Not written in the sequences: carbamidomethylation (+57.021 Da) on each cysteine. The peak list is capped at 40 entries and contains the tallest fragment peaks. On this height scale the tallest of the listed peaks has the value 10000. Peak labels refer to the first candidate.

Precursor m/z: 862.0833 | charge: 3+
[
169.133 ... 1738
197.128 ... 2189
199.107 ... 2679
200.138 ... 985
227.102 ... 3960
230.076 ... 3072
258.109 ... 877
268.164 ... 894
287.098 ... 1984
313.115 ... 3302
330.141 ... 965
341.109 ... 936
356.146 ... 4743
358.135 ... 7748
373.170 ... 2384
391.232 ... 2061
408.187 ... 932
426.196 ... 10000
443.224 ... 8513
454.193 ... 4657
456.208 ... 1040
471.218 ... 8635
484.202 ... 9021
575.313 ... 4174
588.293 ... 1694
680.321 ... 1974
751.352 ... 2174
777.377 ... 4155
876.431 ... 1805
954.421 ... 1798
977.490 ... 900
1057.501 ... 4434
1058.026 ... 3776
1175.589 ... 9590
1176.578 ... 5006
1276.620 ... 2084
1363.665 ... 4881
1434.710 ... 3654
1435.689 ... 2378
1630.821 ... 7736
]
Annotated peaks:
575.313 y5
777.377 y7
876.431 y8
977.490 y9
1175.589 y11
588.293 y11²⁺
1276.620 y12
1363.665 y13
1434.710 y14
1630.821 y16
1057.501 y20²⁺
358.135 b4
471.218 b5
954.421 b9
341.109 b4-NH3
454.193 b5-NH3
330.141 a4
443.224 a5
169.133 internal-PV-CO
197.128 internal-PV
199.107 internal-TP
227.102 internal-PE
230.076 internal-DN
258.109 internal-EQ
268.164 internal-PVA
287.098 internal-GDN
356.146 internal-PEE
484.202 internal-PEEQ
680.321 internal-PEEQPV
Ranking:
1. AGDNIPEEQPVASTPTTVSDGENKK 90%
Chemical formula: C107H174N30O44 | Error: -0.8 ppm | Bonds covered: 11 of 24 | Taxon: Homo sapiens | Precursor neutral mass: 2583.228 Da

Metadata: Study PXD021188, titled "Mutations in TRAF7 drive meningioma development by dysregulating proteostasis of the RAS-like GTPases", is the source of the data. The origin of the sample is Homo sapiens. The sample: material: primary meningeal cells; extract: tryptic digest, total proteome. The peptides result from digestion with trypsin. Measured on Q Exactive HF.